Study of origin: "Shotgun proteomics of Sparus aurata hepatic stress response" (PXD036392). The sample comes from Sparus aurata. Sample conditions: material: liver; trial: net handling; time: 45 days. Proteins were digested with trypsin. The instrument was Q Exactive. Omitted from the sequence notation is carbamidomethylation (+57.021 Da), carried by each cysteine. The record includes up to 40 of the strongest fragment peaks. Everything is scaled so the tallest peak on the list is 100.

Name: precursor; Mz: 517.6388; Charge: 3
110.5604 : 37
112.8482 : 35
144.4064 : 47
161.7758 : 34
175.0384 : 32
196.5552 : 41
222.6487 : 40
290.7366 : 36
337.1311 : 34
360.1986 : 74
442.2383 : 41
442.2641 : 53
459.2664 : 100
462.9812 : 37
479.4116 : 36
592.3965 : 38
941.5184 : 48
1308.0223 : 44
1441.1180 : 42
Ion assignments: y3 at 360.1986 | y4-NH3 at 442.2383 | y4 at 459.2664 | y10 at 941.5184
Leading candidate: GVINILPGSGALVGQR
Reliability: toss-up, 60%
Alternative assignments: another sequence or form, toss-up, 40%